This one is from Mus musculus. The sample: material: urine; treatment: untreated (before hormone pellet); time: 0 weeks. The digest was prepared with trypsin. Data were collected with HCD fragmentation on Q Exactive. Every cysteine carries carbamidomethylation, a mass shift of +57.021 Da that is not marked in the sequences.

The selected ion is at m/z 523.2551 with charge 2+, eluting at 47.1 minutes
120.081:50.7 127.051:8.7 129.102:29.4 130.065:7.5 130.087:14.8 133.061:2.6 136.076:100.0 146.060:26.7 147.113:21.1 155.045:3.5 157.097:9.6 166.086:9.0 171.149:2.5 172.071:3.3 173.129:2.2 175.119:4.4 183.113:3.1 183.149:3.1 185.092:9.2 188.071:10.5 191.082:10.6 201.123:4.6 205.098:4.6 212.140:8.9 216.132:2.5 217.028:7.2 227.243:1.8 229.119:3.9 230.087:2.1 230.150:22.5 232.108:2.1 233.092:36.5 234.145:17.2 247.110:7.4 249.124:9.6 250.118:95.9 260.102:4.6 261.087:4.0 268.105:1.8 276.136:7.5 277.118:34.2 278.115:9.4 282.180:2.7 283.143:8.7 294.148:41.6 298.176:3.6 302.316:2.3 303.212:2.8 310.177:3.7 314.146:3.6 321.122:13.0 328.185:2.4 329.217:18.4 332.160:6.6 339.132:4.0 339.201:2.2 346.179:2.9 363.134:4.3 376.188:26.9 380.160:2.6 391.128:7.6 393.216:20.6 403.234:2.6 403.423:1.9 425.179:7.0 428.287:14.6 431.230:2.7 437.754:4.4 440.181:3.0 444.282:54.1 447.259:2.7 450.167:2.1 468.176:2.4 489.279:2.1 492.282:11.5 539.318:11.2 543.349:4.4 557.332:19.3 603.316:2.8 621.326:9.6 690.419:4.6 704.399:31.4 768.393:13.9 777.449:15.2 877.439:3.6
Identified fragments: 147.113 is y_1, 294.148 is y_2, 393.216 is y_3, 492.282 is y_4, 621.326 is y_5, 768.393 is y_6, 278.115 is b_2, 425.179 is b_3, 129.102 is y_1-H2O, 130.087 is y_1-NH3, 230.150 is y_2-CH4SO, 276.136 is y_2-H2O, 277.118 is y_2-NH3, 329.217 is y_3-CH4SO, 376.188 is y_3-NH3, 428.287 is y_4-CH4SO, 557.332 is y_5-CH4SO, 603.316 is y_5-H2O, 704.399 is y_6-CH4SO, 260.102 is b_2-H2O, 261.087 is b_2-NH3, 250.118 is a_2, 201.123 is EV-CO internal, 229.119 is EV internal, 247.110 is VM[Oxidation] internal, 310.177 is EVV-H2O internal, 328.185 is EVV internal, 346.179 is VVM[Oxidation] internal, 440.181 is YFE internal, 120.081 is Imm-F, 136.076 is Imm-Y
Potential peptides: {"NYFEVVM[Oxidation]K": "99%"}
PTMs: oxidation on M7
Calculated mass: 1044.4950 Da
Precursor mass error: +0.6 ppm
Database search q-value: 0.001
Stretches of unproven order: N1-Y2